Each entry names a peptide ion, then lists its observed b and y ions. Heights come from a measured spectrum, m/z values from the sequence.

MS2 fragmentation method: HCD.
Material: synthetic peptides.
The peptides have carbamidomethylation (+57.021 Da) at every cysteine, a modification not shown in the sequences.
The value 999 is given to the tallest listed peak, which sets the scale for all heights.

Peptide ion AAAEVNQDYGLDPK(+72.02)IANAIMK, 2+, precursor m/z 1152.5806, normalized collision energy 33
1057.607 / 999 "y9"
647.354 / 392 "y6"
343.161 / 386 "b4"
1342.740 / 332 "y12"
1172.634 / 324 "y10"
214.119 / 260 "b3"
576.317 / 190 "y5"
278.153 / 166 "y2"
760.439 / 152 "y7"
1505.803 / 138 "y13"
143.081 / 132 "b2"
442.230 / 127 "b5"
462.274 / 123 "y4"
1620.830 / 113 "y14"
391.237 / 82 "y3"
1285.718 / 73 "y11"
147.113 / 69 "y1"
1862.932 / 65 "y16"
556.273 / 53 "b6"
684.331 / 50 "b7"
799.358 / 44 "b8"
960.555 / 33 "y8"
1247.554 / 23 "b12"
1748.889 / 18 "y15"
1019.443 / 16 "b10"
962.421 / 16 "b9"

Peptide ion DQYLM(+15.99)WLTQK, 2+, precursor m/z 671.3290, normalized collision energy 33
244.093 / 999 "b2"
376.219 / 494 "y3"
822.418 / 386 "y6"
675.382 / 303 "y5"
1098.565 / 278 "y8"
935.502 / 271 "y7"
407.156 / 264 "b3"
489.303 / 206 "y4"
147.113 / 189 "y1"
275.171 / 108 "y2"
520.240 / 34 "b4"
667.276 / 32 "b5"
468.255 / 19 "y7²⁺"
549.786 / 13 "y8²⁺"

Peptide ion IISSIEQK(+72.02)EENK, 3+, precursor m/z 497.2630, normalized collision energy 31
227.175 / 999 "b2"
147.113 / 816 "y1"
519.241 / 721 "y4"
719.357 / 622 "y5"
390.198 / 608 "y3"
261.156 / 540 "y2"
314.207 / 466 "b3"
401.239 / 439 "b4"
643.366 / 273 "b6"
976.458 / 244 "y7"
847.416 / 196 "y6"
360.182 / 187 "y5²⁺"
632.307 / 140 "y10²⁺"
260.124 / 137 "y4²⁺"
771.425 / 60 "b7"
1176.574 / 39 "y9"

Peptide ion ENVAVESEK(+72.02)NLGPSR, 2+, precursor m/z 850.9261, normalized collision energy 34
1188.585 / 999 "y10"
1059.543 / 656 "y9"
244.093 / 621 "b2"
1287.654 / 523 "y11"
1358.691 / 452 "y12"
416.225 / 427 "y4"
343.161 / 407 "b3"
175.119 / 264 "y1"
414.198 / 245 "b4"
843.468 / 214 "y7"
359.204 / 194 "y3"
643.352 / 190 "y6"
972.511 / 181 "y8"
262.151 / 165 "y2"
529.309 / 144 "y5"
1172.543 / 125 "b10"
513.267 / 64 "b5"
1457.759 / 48 "y13"

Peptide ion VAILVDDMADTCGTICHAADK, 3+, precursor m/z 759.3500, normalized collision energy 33
284.197 / 999 "b3"
171.113 / 870 "b2"
972.437 / 625 "b18²⁺"
972.457 / 625 "y9"
701.304 / 592 "y6"
1348.562 / 572 "y12"
1233.535 / 529 "y11"
1132.487 / 470 "y10"
890.850 / 415 "y16²⁺"
1419.599 / 412 "y13"
940.385 / 369 "y17²⁺"
404.214 / 342 "y4"
541.273 / 300 "y5"
397.281 / 281 "b4"
333.177 / 271 "y3"
814.388 / 250 "y7"
775.823 / 211 "y14²⁺"
147.113 / 205 "y1"
996.927 / 203 "y18²⁺"
262.140 / 192 "y2"
710.303 / 179 "y13²⁺"
915.435 / 173 "y8"
833.337 / 170 "y15²⁺"
617.271 / 148 "y11²⁺"
674.785 / 113 "y12²⁺"
1780.693 / 108 "y16"
1550.640 / 71 "y14"
566.747 / 68 "y10²⁺"
1665.667 / 47 "y15"
1053.469 / 45 "y19²⁺"
496.349 / 41 "b5"
1088.987 / 29 "y20²⁺"
486.732 / 17 "y9²⁺"
726.403 / 12 "b7"

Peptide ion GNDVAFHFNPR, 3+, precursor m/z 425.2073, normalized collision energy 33
533.283 / 999 "y4"
335.675 / 962 "y5²⁺"
670.342 / 550 "y5"
444.727 / 230 "y7²⁺"
386.215 / 208 "y3"
817.410 / 208 "y6"
409.209 / 203 "y6²⁺"
272.172 / 165 "y2"
172.072 / 161 "b2"
888.448 / 145 "y7"
175.119 / 108 "y1"
287.099 / 77 "b3"
494.262 / 47 "y8²⁺"
551.775 / 34 "y9²⁺"
444.704 / 4 "b8²⁺"
267.145 / 3 "y4²⁺"
136.589 / 2 "y2²⁺"

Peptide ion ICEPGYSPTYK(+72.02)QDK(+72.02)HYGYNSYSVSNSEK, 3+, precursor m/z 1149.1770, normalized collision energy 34
564.262 / 999 "y5"
750.363 / 538 "y7"
1334.586 / 465 "y12"
147.113 / 420 "y1"
1320.098 / 383 "y21²⁺"
1348.584 / 383 "b21²⁺"
1497.649 / 345 "y13"
913.426 / 343 "y8"
1522.183 / 343 "y25²⁺"
1363.615 / 328 "y22²⁺"
1139.517 / 316 "y18²⁺"
1000.458 / 294 "y9"
1368.614 / 266 "b11"
363.187 / 258 "y3"
1114.501 / 202 "y10"
663.331 / 202 "y6"
1634.708 / 197 "y14"
817.858 / 176 "y14²⁺"
477.230 / 153 "y4"

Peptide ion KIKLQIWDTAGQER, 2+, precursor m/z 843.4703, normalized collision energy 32
962.433 / 999 "y8"
175.119 / 979 "y1"
1075.517 / 718 "y9"
661.326 / 492 "y6"
1203.575 / 397 "y10"
776.353 / 378 "y7"
489.242 / 274 "y4"
513.311 / 170 "b8²⁺"
560.279 / 155 "y5"
304.162 / 142 "y2"
432.220 / 44 "y3"
602.291 / 37 "y10²⁺"
599.353 / 28 "b10²⁺"
658.833 / 23 "y11²⁺"
1316.659 / 22 "y11"

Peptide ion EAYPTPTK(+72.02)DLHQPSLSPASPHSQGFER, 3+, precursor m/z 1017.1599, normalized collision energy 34
1596.776 / 999 "y15"
1212.576 / 949 "y11"
201.087 / 703 "b2"
957.454 / 586 "y8"
1244.614 / 455 "y22²⁺"
1299.608 / 435 "y12"
723.342 / 423 "y6"
175.119 / 411 "y1"
1044.486 / 302 "y9"
606.791 / 291 "y11²⁺"
1045.506 / 271 "y19²⁺"
430.704 / 224 "y7²⁺"
1343.665 / 223 "y24²⁺"
860.401 / 218 "y7"
479.230 / 190 "y8²⁺"
798.892 / 162 "y15²⁺"
364.150 / 135 "b3"
1115.523 / 126 "y10"
1003.497 / 120 "b18²⁺"
650.307 / 113 "y12²⁺"
1724.835 / 101 "y16"
558.265 / 100 "y10²⁺"
522.747 / 96 "y9²⁺"
304.162 / 83 "y2"
508.251 / 78 "y4"

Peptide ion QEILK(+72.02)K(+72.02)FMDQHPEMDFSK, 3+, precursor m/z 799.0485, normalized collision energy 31
853.376 / 999 "y7"
856.376 / 433 "y13²⁺"
258.108 / 417 "b2"
956.434 / 409 "y14²⁺"
381.213 / 363 "y3"
756.318 / 347 "y12²⁺"
756.323 / 347 "y6"
496.240 / 304 "y4"
147.113 / 254 "y1"
627.281 / 250 "y5"
234.145 / 197 "y2"
1012.976 / 190 "y15²⁺"
1511.629 / 172 "y12"
371.193 / 142 "b3"
1069.518 / 111 "y16²⁺"
484.277 / 97 "b4"
1118.494 / 81 "y9"
559.750 / 47 "y9²⁺"
1364.561 / 40 "y11"
1081.500 / 40 "b16²⁺"
990.435 / 20 "y8"
1911.862 / 14 "y14"

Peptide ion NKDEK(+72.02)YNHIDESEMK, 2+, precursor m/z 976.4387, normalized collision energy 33
278.153 / 999 "y2"
738.297 / 649 "y6"
623.271 / 586 "y5"
1102.483 / 579 "y9"
147.113 / 565 "y1"
988.440 / 485 "y8"
494.228 / 402 "y4"
851.382 / 396 "y7"
1265.547 / 391 "y10"
358.172 / 386 "b3"
243.145 / 334 "b2"
1329.607 / 304 "b10"
1101.496 / 300 "b8"
1709.732 / 278 "y13"
1465.663 / 235 "y11"
487.215 / 204 "b4"
1594.705 / 184 "y12"
850.394 / 183 "b6"
837.866 / 155 "b13²⁺"
665.307 / 155 "b10²⁺"
773.344 / 154 "b12²⁺"
687.331 / 153 "b5"
919.417 / 150 "y14²⁺"
1214.580 / 142 "b9"
964.437 / 140 "b7"
407.196 / 101 "y3"

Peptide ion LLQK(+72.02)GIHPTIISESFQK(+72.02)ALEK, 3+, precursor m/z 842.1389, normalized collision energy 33
1238.626 / 999 "y10"
1022.552 / 595 "y8"
227.175 / 586 "b2"
1662.895 / 526 "y14"
460.277 / 510 "y4"
660.393 / 466 "y5"
788.451 / 433 "y6"
1351.710 / 415 "y11"
935.520 / 371 "y7"
1085.591 / 355 "y18²⁺"
147.113 / 335 "y1"
1151.594 / 288 "y9"
389.239 / 287 "y3"
1149.621 / 272 "y19²⁺"
862.515 / 269 "b7"
985.533 / 257 "y17²⁺"
1060.615 / 247 "b9"
276.155 / 230 "y2"
355.234 / 218 "b3"
1173.699 / 207 "b10"
530.811 / 201 "b9²⁺"
900.481 / 153 "y15²⁺"
587.353 / 151 "b10²⁺"
1286.783 / 137 "b11"
1189.652 / 122 "b20²⁺"
1464.794 / 118 "y12"
1206.163 / 114 "y20²⁺"
480.287 / 106 "b8²⁺"
555.350 / 97 "b4"
831.951 / 82 "y14²⁺"
725.456 / 79 "b6"
1565.842 / 69 "y13"
1799.954 / 69 "y15"
612.372 / 60 "b5"
1502.858 / 60 "b13"
1033.070 / 52 "b17²⁺"
468.263 / 51 "y7²⁺"

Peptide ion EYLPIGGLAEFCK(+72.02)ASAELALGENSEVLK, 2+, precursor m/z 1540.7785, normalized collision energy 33
1059.568 / 999 "y10"
875.447 / 992 "y8"
293.113 / 706 "b2"
1301.695 / 579 "y12"
1459.764 / 451 "y14"
260.197 / 420 "y2"
575.340 / 417 "y5"
988.531 / 417 "y9"
147.113 / 369 "y1"
1172.652 / 358 "y11"

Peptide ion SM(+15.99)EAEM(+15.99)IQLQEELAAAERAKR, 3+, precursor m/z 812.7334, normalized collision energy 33
175.119 / 999 "y1"
711.232 / 317 "b6"
364.117 / 293 "b3"
435.154 / 206 "b4"
1371.734 / 203 "y12"
824.316 / 181 "b7"
235.075 / 153 "b2"
564.197 / 150 "b5"
401.238 / 122 "y7²⁺"
1065.459 / 121 "b9"
952.375 / 99 "b8"
730.432 / 91 "y6"